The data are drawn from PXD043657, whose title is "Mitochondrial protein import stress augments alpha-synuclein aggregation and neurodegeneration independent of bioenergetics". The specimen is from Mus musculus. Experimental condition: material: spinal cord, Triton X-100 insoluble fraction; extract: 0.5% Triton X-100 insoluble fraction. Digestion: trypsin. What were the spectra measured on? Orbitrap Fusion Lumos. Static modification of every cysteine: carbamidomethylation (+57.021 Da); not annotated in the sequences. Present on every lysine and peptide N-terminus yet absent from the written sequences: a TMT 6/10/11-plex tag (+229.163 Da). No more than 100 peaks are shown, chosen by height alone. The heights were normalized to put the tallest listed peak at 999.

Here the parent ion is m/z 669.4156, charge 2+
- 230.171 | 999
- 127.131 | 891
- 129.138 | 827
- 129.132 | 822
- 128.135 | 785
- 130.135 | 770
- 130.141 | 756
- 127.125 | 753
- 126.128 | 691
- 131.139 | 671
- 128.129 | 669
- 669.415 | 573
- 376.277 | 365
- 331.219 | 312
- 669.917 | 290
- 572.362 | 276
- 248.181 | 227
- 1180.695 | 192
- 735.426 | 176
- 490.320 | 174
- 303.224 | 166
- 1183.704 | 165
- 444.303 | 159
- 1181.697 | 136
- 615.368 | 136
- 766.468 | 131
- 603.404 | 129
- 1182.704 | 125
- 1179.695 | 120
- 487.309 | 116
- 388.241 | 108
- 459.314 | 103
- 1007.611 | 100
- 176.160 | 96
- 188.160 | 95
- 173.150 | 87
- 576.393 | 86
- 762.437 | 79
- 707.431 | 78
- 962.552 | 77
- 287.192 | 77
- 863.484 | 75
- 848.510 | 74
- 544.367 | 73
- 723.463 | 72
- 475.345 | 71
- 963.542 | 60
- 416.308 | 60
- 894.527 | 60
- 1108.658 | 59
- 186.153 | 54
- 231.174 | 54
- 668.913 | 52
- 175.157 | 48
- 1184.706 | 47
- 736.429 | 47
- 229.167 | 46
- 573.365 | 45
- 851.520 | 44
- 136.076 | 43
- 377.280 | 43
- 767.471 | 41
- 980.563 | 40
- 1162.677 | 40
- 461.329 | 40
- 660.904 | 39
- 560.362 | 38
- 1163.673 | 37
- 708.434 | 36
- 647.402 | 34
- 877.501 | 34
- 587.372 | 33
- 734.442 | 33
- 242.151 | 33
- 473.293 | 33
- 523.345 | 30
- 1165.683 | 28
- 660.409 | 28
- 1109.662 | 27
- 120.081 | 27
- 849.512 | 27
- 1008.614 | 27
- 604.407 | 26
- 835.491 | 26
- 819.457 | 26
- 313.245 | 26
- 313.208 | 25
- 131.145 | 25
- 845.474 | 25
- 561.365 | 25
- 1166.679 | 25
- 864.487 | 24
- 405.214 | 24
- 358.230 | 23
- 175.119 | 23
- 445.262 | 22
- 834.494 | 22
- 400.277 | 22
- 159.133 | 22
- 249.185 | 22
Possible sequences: {"TGVQFTVK": "99%"}
Modified residues: only the fixed ones | Formula: C56[13C]8H106N12[15N]2O16 | Monoisotopic mass: 1336.8120 Da | Error: +3.4 ppm | Explained intensity: 75% | Backbone bonds with an ion: 7 of 7 | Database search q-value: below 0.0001 | Protein match: Signal transducer and activator of transcription 1 (Stat1, P42225) | Order taken from the database: none
What each peak is:
ion	m/z
immonium F	120.081
reporter ion	126.128
reporter ion	127.125
reporter ion	127.131
reporter ion	128.129
reporter ion	128.135
reporter ion	129.132
reporter ion	129.138
reporter ion	130.135
reporter ion	130.141
reporter ion	131.139
reporter ion	131.145
tag ion	230.171
tag ion isotope	231.174
a1	303.224
b1	331.219
y1	376.277
y1 isotope	377.280
b2	388.241
a3	459.314
y2	475.345
b3	487.309
y3	576.393
a4	587.372
b4	615.368
prec-H2O^2+	660.409
prec-NH3^2+	660.904
prec^2+	669.415
prec^2+ isotope	669.917
y4	723.463
a5	734.442
b5	762.437
y5-NH3	834.494
a6	835.491
b6-H2O	845.474
y5	851.520
b6	863.484
b6 isotope	864.487
b7	962.552
y7	1007.611
y7 isotope	1008.614